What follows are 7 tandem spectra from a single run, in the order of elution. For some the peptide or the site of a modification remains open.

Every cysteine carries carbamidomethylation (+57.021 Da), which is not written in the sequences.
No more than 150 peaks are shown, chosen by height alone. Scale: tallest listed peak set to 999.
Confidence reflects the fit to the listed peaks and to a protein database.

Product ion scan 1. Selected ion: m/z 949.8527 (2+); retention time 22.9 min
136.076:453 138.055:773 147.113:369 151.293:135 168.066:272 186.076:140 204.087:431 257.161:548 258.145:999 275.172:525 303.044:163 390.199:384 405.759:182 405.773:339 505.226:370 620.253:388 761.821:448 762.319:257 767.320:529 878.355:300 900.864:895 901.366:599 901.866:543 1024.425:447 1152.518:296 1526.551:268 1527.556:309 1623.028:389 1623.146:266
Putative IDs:
  YDGES(+79.97)DKEQFDDDQK [secure, 99%]
Precursor neutral mass: 1897.691 Da
Fragment annotation:
| m/z | ion |
|---|---|
| 147.113 | y1 |
| 275.172 | y2 |
| 390.199 | y3 |
| 505.226 | y4 |
| 620.253 | y5 |
| 767.320 | y6 |
| 1024.425 | y8 |
| 1152.518 | y9 |
| 257.161 | y2-H2O |
| 258.145 | y2-NH3 |
| 878.355 | y7-NH3 |
| 761.821 | y13-H3PO4^2 |
| 1526.551 | b13-H3PO4 |
| 900.864 | p-H3PO4^2 |
| 136.076 | Imm-Y |
| 762.319 | y13-H3PO4^2 isotope |
| 901.366 | p-H3PO4^2 isotope |
| 901.866 | p-H3PO4^2 2nd isotope |
| 1527.556 | b13-H3PO4 isotope |

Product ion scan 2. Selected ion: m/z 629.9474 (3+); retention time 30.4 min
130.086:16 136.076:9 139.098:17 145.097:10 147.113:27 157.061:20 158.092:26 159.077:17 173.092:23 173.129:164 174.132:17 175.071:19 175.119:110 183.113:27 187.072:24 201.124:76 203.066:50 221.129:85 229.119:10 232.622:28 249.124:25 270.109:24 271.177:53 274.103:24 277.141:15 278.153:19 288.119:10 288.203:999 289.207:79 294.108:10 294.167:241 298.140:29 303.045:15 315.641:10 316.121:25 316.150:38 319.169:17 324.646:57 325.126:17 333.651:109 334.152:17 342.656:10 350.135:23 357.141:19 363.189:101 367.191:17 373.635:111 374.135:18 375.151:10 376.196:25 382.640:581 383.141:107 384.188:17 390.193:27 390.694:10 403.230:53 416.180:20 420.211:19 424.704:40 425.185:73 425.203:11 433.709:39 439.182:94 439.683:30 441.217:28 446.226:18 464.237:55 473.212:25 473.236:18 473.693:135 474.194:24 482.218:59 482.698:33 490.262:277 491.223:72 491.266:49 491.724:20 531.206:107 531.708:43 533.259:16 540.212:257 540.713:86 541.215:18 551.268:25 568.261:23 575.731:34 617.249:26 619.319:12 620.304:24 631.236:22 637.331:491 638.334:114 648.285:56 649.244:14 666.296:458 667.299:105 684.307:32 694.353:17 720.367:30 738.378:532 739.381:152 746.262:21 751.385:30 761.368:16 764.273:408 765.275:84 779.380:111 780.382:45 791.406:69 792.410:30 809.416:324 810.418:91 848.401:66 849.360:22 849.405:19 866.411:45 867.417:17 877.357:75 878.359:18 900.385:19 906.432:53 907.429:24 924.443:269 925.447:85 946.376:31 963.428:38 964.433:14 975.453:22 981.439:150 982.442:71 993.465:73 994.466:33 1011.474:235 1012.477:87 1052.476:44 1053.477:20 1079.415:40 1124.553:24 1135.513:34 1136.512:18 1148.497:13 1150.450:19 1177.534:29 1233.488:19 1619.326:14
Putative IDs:
  RHS(+79.97)TSDLSDATFSDIR [probable, 85%]
  RHST(+79.97)SDLSDATFSDIR [outside chance, 10%]
Same sequence; the site is what is uncertain.
Precursor neutral mass: 1886.820 Da
Fragment annotation, taking the likeliest candidate:
| m/z | ion |
|---|---|
| 175.119 | y1 |
| 288.203 | y2 |
| 403.230 | y3 |
| 490.262 | y4 |
| 637.331 | y5 |
| 319.169 | y5^2 |
| 738.378 | y6 |
| 809.416 | y7 |
| 924.443 | y8 |
| 1011.474 | y9 |
| 1124.553 | y10 |
| 294.167 | b2 |
| 649.244 | b5 |
| 325.126 | b5^2 |
| 764.273 | b6 |
| 382.640 | b6^2 |
| 877.357 | b7 |
| 439.182 | b7^2 |
| 482.698 | b8^2 |
| 1079.415 | b9 |
| 540.212 | b9^2 |
| 1150.450 | b10 |
| 575.731 | b10^2 |
| 158.092 | y1-NH3 |
| 271.177 | y2-NH3 |
| 473.236 | y4-NH3 |
| 619.319 | y5-H2O |
| 720.367 | y6-H2O |
| 791.406 | y7-H2O |
| 906.432 | y8-H2O |
| 993.465 | y9-H2O |
| 277.141 | b2-NH3 |
| 363.189 | b3-H3PO4 |
| 464.237 | b4-H3PO4 |
| 232.622 | b4-H3PO4^2 |
| 551.268 | b5-H3PO4 |
| 316.121 | b5-H2O^2 |
| 666.296 | b6-H3PO4 |
| 746.262 | b6-H2O |
| 333.651 | b6-H3PO4^2 |
| 373.635 | b6-H2O^2 |
| 779.380 | b7-H3PO4 |
| 390.193 | b7-H3PO4^2 |
| 866.411 | b8-H3PO4 |
| 946.376 | b8-H2O |
| 433.709 | b8-H3PO4^2 |
| 473.693 | b8-H2O^2 |
| 981.439 | b9-H3PO4 |
| 491.223 | b9-H3PO4^2 |
| 531.206 | b9-H2O^2 |
| 1052.476 | b10-H3PO4 |
| 1233.488 | b11-H2O |
| 617.249 | b11-H2O^2 |
| 849.360 | a7 |
| 145.097 | int AT-CO |
| 159.077 | int DA-CO |
| 173.092 | int AT |
| 173.129 | int LS-CO |
| 175.071 | int SD-CO |
| 183.113 | int LS-H2O |
| 187.072 | int DA |
| 201.124 | int LS |
| 203.066 | int SD |
| 221.129 | int TF-CO |
| 229.119 | int DL |
| 249.124 | int TF |
| 270.109 | int DAT-H2O |
| 274.103 | int SDA |
| 288.119 | int DAT |
| 298.140 | int SDL-H2O |
| 316.150 | int SDL |
| 350.135 | int FSD |
| 375.151 | int SDAT |
| 174.132 | int LS-CO isotope |
| 289.207 | y2 isotope |
| 334.152 | b6-H3PO4^2 isotope |
| 374.135 | b6-H2O^2 isotope |
| 383.141 | b6^2 isotope |
| 390.694 | b7-H3PO4^2 isotope |
| 439.683 | b7^2 isotope |
| 474.194 | b8-H2O^2 isotope |
| 491.266 | y4 isotope |
| 491.724 | b9-H3PO4^2 isotope |
| 531.708 | b9-H2O^2 isotope |
| 540.713 | b9^2 isotope |
| 541.215 | b9^2 2nd isotope |
| 638.334 | y5 isotope |
| 667.299 | b6-H3PO4 isotope |
| 739.381 | y6 isotope |
| 765.275 | b6 isotope |
| 780.382 | b7-H3PO4 isotope |
| 792.410 | y7-H2O isotope |
| 810.418 | y7 isotope |
| 867.417 | b8-H3PO4 isotope |
| 878.359 | b7 isotope |
| 907.429 | y8-H2O isotope |
| 925.447 | y8 isotope |
| 982.442 | b9-H3PO4 isotope |
| 994.466 | y9-H2O isotope |
| 1012.477 | y9 isotope |
| 1053.477 | b10-H3PO4 isotope |

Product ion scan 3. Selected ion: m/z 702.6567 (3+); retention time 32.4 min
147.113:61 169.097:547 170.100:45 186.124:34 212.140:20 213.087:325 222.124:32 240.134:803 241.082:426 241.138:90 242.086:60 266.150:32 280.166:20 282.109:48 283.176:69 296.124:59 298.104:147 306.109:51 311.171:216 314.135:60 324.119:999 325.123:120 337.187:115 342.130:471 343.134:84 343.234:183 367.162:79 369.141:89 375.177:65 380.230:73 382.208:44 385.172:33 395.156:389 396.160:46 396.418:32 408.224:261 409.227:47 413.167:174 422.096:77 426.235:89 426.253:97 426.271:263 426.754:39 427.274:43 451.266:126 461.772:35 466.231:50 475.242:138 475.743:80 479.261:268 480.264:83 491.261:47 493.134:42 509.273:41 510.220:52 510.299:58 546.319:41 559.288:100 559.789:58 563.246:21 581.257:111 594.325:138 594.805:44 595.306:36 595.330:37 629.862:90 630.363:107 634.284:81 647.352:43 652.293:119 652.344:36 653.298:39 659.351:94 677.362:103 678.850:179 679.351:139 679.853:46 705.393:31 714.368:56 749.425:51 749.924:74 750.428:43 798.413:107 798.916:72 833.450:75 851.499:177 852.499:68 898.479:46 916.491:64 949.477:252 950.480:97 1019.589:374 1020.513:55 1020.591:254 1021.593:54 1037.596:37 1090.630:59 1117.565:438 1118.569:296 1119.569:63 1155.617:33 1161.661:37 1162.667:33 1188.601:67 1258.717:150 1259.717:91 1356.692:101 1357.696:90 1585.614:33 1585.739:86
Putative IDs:
  (+42.01)-S(+79.97)ETAPAAPAAPAPAEKT(+79.97)PVK [probable, 95%]
Precursor neutral mass: 2104.948 Da
Fragment annotation:
| m/z | ion |
|---|---|
| 147.113 | y1 |
| 343.234 | y3 |
| 652.344 | y5 |
| 949.477 | y8 |
| 475.242 | y8^2 |
| 1020.513 | y9 |
| 1117.565 | y10 |
| 559.288 | y10^2 |
| 1188.601 | y11 |
| 594.805 | y11^2 |
| 1356.692 | y13 |
| 678.850 | y13^2 |
| 714.368 | y14^2 |
| 798.413 | y16^2 |
| 426.271 | y4-H3PO4 |
| 851.499 | y8-H3PO4 |
| 426.253 | y8-H3PO4^2 |
| 466.231 | y8-H2O^2 |
| 461.772 | y9-H3PO4^2 |
| 1019.589 | y10-H3PO4 |
| 510.299 | y10-H3PO4^2 |
| 1090.630 | y11-H3PO4 |
| 1161.661 | y12-H3PO4 |
| 1258.717 | y13-H3PO4 |
| 629.862 | y13-H3PO4^2 |
| 749.425 | y16-H3PO4^2 |
| 241.082 | b2-H3PO4 |
| 342.130 | b3-H3PO4 |
| 422.096 | b3-H2O |
| 413.167 | b4-H3PO4 |
| 493.134 | b4-H2O |
| 510.220 | b5-H3PO4 |
| 581.257 | b6-H3PO4 |
| 652.293 | b7-H3PO4 |
| 169.097 | int AP |
| 240.134 | int APA |
| 266.150 | int PAP |
| 311.171 | int APAA |
| 337.187 | int PAAP |
| 408.224 | int PAAPA |
| 426.235 | int PAEK |
| 479.261 | int PAAPAA |
| 594.325 | int PAPAEK |
| 170.100 | int AP isotope |
| 241.138 | int APA isotope |
| 242.086 | b2-H3PO4 isotope |
| 343.134 | b3-H3PO4 isotope |
| 409.227 | int PAAPA isotope |
| 426.754 | y8-H3PO4^2 isotope |
| 427.274 | y4-H3PO4 isotope |
| 475.743 | y8^2 isotope |
| 480.264 | int PAAPAA isotope |
| 559.789 | y10^2 isotope |
| 595.306 | y11^2 isotope |
| 595.330 | int PAPAEK isotope |
| 630.363 | y13-H3PO4^2 isotope |
| 653.298 | b7-H3PO4 isotope |
| 679.351 | y13^2 isotope |
| 679.853 | y13^2 2nd isotope |
| 749.924 | y16-H3PO4^2 isotope |
| 750.428 | y16-H3PO4^2 2nd isotope |
| 798.916 | y16^2 isotope |
| 852.499 | y8-H3PO4 isotope |
| 950.480 | y8 isotope |
| 1020.591 | y10-H3PO4 isotope |
| 1021.593 | y10-H3PO4 2nd isotope |
| 1118.569 | y10 isotope |
| 1119.569 | y10 2nd isotope |
| 1162.667 | y12-H3PO4 isotope |
| 1259.717 | y13-H3PO4 isotope |
| 1357.696 | y13 isotope |

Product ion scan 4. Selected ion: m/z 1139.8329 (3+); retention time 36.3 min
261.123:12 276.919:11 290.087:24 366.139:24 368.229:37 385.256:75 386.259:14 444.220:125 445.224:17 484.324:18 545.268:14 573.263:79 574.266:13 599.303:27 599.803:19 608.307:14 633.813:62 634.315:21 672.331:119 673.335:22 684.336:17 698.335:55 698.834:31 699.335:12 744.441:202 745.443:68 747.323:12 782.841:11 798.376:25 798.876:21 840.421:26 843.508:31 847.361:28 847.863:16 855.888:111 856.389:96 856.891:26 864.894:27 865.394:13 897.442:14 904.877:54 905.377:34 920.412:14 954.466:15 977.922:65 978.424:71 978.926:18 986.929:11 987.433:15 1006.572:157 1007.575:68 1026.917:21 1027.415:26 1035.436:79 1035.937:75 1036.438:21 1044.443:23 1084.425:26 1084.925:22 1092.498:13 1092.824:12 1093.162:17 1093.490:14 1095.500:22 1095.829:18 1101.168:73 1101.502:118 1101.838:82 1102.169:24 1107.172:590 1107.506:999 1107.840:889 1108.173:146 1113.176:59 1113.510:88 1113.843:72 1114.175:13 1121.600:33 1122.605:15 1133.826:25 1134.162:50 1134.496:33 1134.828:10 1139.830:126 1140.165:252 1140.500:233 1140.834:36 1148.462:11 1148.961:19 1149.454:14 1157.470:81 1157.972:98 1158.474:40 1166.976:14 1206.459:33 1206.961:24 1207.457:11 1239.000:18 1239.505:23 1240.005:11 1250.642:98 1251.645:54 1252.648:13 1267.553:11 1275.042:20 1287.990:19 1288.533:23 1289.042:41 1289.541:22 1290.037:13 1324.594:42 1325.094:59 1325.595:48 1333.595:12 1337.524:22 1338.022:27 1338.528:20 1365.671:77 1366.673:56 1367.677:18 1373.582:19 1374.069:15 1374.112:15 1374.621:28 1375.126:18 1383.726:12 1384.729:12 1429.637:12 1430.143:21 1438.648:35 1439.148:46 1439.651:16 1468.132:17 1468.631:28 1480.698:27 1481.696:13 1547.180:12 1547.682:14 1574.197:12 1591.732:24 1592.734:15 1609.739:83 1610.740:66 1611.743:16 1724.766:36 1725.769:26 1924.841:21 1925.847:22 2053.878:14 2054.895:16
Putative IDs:
  ARTDEVPAGGSRS(+79.97)EAEDEDDEDYVPYVPLR [probable, 90%]
  ARTDEVPAGGS(+79.97)RSEAEDEDDEDYVPYVPLR [outside chance, 10%]
Same sequence; the site is what is uncertain.
Precursor neutral mass: 3416.477 Da
Fragment annotation, taking the likeliest candidate:
| m/z | ion |
|---|---|
| 385.256 | y3 |
| 484.324 | y4 |
| 744.441 | y6 |
| 843.508 | y7 |
| 1006.572 | y8 |
| 1121.600 | y9 |
| 1250.642 | y10 |
| 1365.671 | y11 |
| 1480.698 | y12 |
| 1609.739 | y13 |
| 1724.766 | y14 |
| 1924.841 | y16 |
| 2053.878 | y17 |
| 1373.582 | y24^2 |
| 444.220 | b4 |
| 573.263 | b5 |
| 672.331 | b6 |
| 840.421 | b8 |
| 897.442 | b9 |
| 954.466 | b10 |
| 599.303 | b12^2 |
| 747.323 | b14^2 |
| 782.841 | b15^2 |
| 847.361 | b16^2 |
| 904.877 | b17^2 |
| 1026.917 | b19^2 |
| 1084.425 | b20^2 |
| 1206.459 | b22^2 |
| 1287.990 | b23^2 |
| 1337.524 | b24^2 |
| 368.229 | y3-NH3 |
| 1591.732 | y13-H2O |
| 1324.594 | y24-H3PO4^2 |
| 1438.648 | y26-H3PO4^2 |
| 633.813 | b13-H3PO4^2 |
| 698.335 | b14-H3PO4^2 |
| 798.376 | b16-H3PO4^2 |
| 855.888 | b17-H3PO4^2 |
| 920.412 | b18-H3PO4^2 |
| 977.922 | b19-H3PO4^2 |
| 1035.436 | b20-H3PO4^2 |
| 1157.470 | b22-H3PO4^2 |
| 1239.000 | b23-H3PO4^2 |
| 1288.533 | b24-H3PO4^2 |
| 1468.132 | b27-H3PO4^2 |
| 545.268 | a5 |
| 1107.172 | p-H3PO4^3 |
| 1133.826 | p-H2O^3 |
| 1139.830 | p^3 |
| 261.123 | int PY |
| 386.259 | y3 isotope |
| 445.224 | b4 isotope |
| 574.266 | b5 isotope |
| 599.803 | b12^2 isotope |
| 634.315 | b13-H3PO4^2 isotope |
| 673.335 | b6 isotope |
| 698.834 | b14-H3PO4^2 isotope |
| 699.335 | b14-H3PO4^2 2nd isotope |
| 745.443 | y6 isotope |
| 798.876 | b16-H3PO4^2 isotope |
| 847.863 | b16^2 isotope |
| 856.389 | b17-H3PO4^2 isotope |
| 856.891 | b17-H3PO4^2 2nd isotope |
| 905.377 | b17^2 isotope |
| 978.424 | b19-H3PO4^2 isotope |
| 978.926 | b19-H3PO4^2 2nd isotope |
| 1007.575 | y8 isotope |
| 1027.415 | b19^2 isotope |
| 1035.937 | b20-H3PO4^2 isotope |
| 1036.438 | b20-H3PO4^2 2nd isotope |
| 1084.925 | b20^2 isotope |
| 1107.506 | p-H3PO4^3 isotope |
| 1107.840 | p-H3PO4^3 2nd isotope |
| 1108.173 | p-H3PO4^3 3rd isotope |
| 1122.605 | y9 isotope |
| 1134.162 | p-H2O^3 isotope |
| 1134.496 | p-H2O^3 2nd isotope |
| 1134.828 | p-H2O^3 3rd isotope |
| 1140.165 | p^3 isotope |
| 1140.500 | p^3 2nd isotope |
| 1140.834 | p^3 3rd isotope |
| 1157.972 | b22-H3PO4^2 isotope |
| 1158.474 | b22-H3PO4^2 2nd isotope |
| 1206.961 | b22^2 isotope |
| 1207.457 | b22^2 2nd isotope |
| 1239.505 | b23-H3PO4^2 isotope |
| 1240.005 | b23-H3PO4^2 2nd isotope |
| 1251.645 | y10 isotope |
| 1252.648 | y10 2nd isotope |
| 1289.042 | b24-H3PO4^2 isotope |
| 1289.541 | b24-H3PO4^2 2nd isotope |
| 1290.037 | b24-H3PO4^2 3rd isotope |
| 1325.094 | y24-H3PO4^2 isotope |
| 1325.595 | y24-H3PO4^2 2nd isotope |
| 1338.022 | b24^2 isotope |
| 1338.528 | b24^2 2nd isotope |
| 1366.673 | y11 isotope |
| 1367.677 | y11 2nd isotope |
| 1439.148 | y26-H3PO4^2 isotope |
| 1439.651 | y26-H3PO4^2 2nd isotope |
| 1468.631 | b27-H3PO4^2 isotope |
| 1481.696 | y12 isotope |
| 1592.734 | y13-H2O isotope |
| 1610.740 | y13 isotope |
| 1611.743 | y13 2nd isotope |
| 1725.769 | y14 isotope |
| 1925.847 | y16 isotope |
| 2054.895 | y17 isotope |

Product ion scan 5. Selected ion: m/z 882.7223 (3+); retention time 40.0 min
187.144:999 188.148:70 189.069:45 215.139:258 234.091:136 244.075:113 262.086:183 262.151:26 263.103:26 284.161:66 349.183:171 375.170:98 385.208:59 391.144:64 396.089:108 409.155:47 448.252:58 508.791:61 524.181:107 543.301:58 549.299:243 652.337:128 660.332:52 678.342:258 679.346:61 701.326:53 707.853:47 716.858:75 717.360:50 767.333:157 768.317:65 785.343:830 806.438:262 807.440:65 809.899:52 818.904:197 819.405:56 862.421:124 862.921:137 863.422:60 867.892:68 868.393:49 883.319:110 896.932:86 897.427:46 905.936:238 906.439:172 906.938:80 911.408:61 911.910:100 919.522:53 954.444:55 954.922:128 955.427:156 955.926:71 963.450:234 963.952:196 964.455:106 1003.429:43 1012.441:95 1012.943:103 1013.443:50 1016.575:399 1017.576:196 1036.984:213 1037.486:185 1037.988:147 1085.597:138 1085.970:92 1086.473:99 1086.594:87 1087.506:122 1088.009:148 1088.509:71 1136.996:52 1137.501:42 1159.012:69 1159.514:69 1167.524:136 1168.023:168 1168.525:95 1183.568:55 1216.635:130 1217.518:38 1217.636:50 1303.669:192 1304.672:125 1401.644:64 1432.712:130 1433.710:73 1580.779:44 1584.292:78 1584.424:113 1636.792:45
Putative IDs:
  TICTFDSSGFESMS(+79.97)PIKETVSSR [secure, 99%]
Precursor neutral mass: 2645.145 Da
Fragment annotation:
| m/z | ion |
|---|---|
| 262.151 | y2 |
| 349.183 | y3 |
| 448.252 | y4 |
| 549.299 | y5 |
| 678.342 | y6 |
| 806.438 | y7 |
| 919.522 | y8 |
| 1016.575 | y9 |
| 508.791 | y9^2 |
| 1183.568 | y10 |
| 1401.644 | y12 |
| 701.326 | y12^2 |
| 867.892 | y15^2 |
| 911.408 | y16^2 |
| 954.922 | y17^2 |
| 1012.441 | y18^2 |
| 1085.970 | y19^2 |
| 215.139 | b2 |
| 375.170 | b3 |
| 660.332 | y6-H2O |
| 1085.597 | y10-H3PO4 |
| 543.301 | y10-H3PO4^2 |
| 1216.635 | y11-H3PO4 |
| 1303.669 | y12-H3PO4 |
| 652.337 | y12-H3PO4^2 |
| 1432.712 | y13-H3PO4 |
| 716.858 | y13-H3PO4^2 |
| 1636.792 | y15-H3PO4 |
| 818.904 | y15-H3PO4^2 |
| 862.421 | y16-H3PO4^2 |
| 905.936 | y17-H3PO4^2 |
| 963.450 | y18-H3PO4^2 |
| 1003.429 | y18-H2O^2 |
| 1036.984 | y19-H3PO4^2 |
| 1087.506 | y20-H3PO4^2 |
| 1167.524 | y21-H3PO4^2 |
| 187.144 | a2 |
| 234.091 | int CT-CO |
| 244.075 | int CT-H2O |
| 262.086 | int CT |
| 263.103 | int FD |
| 391.144 | int CTF-H2O |
| 409.155 | int CTF |
| 524.181 | int CTFD |
| 188.148 | a2 isotope |
| 679.346 | y6 isotope |
| 717.360 | y13-H3PO4^2 isotope |
| 807.440 | y7 isotope |
| 819.405 | y15-H3PO4^2 isotope |
| 862.921 | y16-H3PO4^2 isotope |
| 863.422 | y16-H3PO4^2 2nd isotope |
| 868.393 | y15^2 isotope |
| 906.439 | y17-H3PO4^2 isotope |
| 906.938 | y17-H3PO4^2 2nd isotope |
| 911.910 | y16^2 isotope |
| 955.427 | y17^2 isotope |
| 955.926 | y17^2 2nd isotope |
| 963.952 | y18-H3PO4^2 isotope |
| 964.455 | y18-H3PO4^2 2nd isotope |
| 1012.943 | y18^2 isotope |
| 1013.443 | y18^2 2nd isotope |
| 1017.576 | y9 isotope |
| 1037.486 | y19-H3PO4^2 isotope |
| 1037.988 | y19-H3PO4^2 2nd isotope |
| 1086.473 | y19^2 isotope |
| 1086.594 | y10-H3PO4 isotope |
| 1088.009 | y20-H3PO4^2 isotope |
| 1088.509 | y20-H3PO4^2 2nd isotope |
| 1168.023 | y21-H3PO4^2 isotope |
| 1168.525 | y21-H3PO4^2 2nd isotope |
| 1217.636 | y11-H3PO4 isotope |
| 1304.672 | y12-H3PO4 isotope |
| 1433.710 | y13-H3PO4 isotope |

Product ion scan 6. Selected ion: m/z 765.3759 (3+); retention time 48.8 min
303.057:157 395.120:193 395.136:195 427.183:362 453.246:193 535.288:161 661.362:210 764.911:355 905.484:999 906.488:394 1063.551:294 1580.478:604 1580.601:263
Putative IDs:
  S(+79.97)IEDLQPPSALSAPFTNSLAR [uncertain, 45%]
  SIEDLQPPS(+79.97)ALSAPFTNSLAR [outside chance, 10%]
  another sequence or form [uncertain, 45%]
Same sequence; the site is what is uncertain.
Precursor neutral mass: 2293.106 Da
Fragment annotation, taking the likeliest candidate:
| m/z | ion |
|---|---|
| 661.362 | y6 |
| 905.484 | y8 |
| 453.246 | y8^2 |
| 1063.551 | y10 |
| 427.183 | b4-H3PO4 |
| 906.488 | y8 isotope |

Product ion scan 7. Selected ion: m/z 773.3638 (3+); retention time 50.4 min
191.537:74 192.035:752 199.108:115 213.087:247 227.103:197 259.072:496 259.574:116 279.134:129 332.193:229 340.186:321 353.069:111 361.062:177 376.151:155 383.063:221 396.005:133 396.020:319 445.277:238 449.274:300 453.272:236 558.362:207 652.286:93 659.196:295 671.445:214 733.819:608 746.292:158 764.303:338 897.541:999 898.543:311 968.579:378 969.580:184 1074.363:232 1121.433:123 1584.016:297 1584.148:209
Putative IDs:
  T(+79.97)NTFCGTPDYIAPEILLGQK [uncertain, 40%]
  TNTFCGT(+79.97)PDYIAPEILLGQK [outside chance, 35%]
  TNT(+79.97)FCGTPDYIAPEILLGQK [outside chance, 10%]
  another sequence or form [outside chance, 15%]
Same sequence; the site is what is uncertain.
Precursor neutral mass: 2317.070 Da
Fragment annotation, taking the likeliest candidate:
| m/z | ion |
|---|---|
| 332.193 | y3 |
| 445.277 | y4 |
| 558.362 | y5 |
| 671.445 | y6 |
| 897.541 | y8 |
| 449.274 | y8^2 |
| 968.579 | y9 |
| 1074.363 | b9 |
| 764.303 | b7-H3PO4 |
| 340.186 | int PEI |
| 376.151 | int PDY |
| 453.272 | int PEIL |
| 898.543 | y8 isotope |
| 969.580 | y9 isotope |

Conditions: Origin (species): Homo sapiens. The study examines how the DNA double strand break inducer etoposide changes phosphorylation of the NF-kB subunit RelA and its binding partners over time in U2OS cells. HA-RelA was immunoprecipitated from cells treated with etoposide for 30, 60 or 120 min or with DMSO vehicle, with three biological replicates each. Phosphopeptides were then quantified label-free. Sample conditions: strain: U2OS; material: cells; genotype: stable HA-RelA expression; treatment: vehicle (DMSO); dose: 0.1% DMSO; time: 120 min; medium: DMEM with 10% FBS; extract: anti-HA RelA immunoprecipitation, TiO2 phosphopeptide enrichment. Proteins were digested with trypsin. MS/MS on Q Exactive HF, fragmentation by HCD.